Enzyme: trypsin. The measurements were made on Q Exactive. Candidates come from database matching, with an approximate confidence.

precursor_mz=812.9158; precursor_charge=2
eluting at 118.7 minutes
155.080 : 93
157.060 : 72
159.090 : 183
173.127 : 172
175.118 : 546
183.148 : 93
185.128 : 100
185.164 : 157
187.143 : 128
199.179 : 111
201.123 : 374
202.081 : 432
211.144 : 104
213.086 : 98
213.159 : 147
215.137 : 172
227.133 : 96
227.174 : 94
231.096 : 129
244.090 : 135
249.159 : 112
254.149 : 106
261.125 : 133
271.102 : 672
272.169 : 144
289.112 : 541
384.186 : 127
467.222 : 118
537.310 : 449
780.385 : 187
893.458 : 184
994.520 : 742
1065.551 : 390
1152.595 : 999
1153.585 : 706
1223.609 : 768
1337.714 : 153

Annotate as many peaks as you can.
173.127 internal-SL-CO; 175.118 y1; 185.128 internal-LA; 187.143 internal-TI-CO; 201.123 internal-SL; 202.081 b2; 215.137 internal-TI; 271.102 b3-H2O; 289.112 b3; 384.186 b4-H2O; 467.222 y3; 780.385 y6; 893.458 y7; 994.520 y8; 1065.551 y9; 1223.609 y11

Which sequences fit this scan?
SNSLASATIEALYER (confidence 0.99)

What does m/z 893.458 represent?
mz=893.458; ion=y7; description=the last 7 residues (IEALYER), charge 1+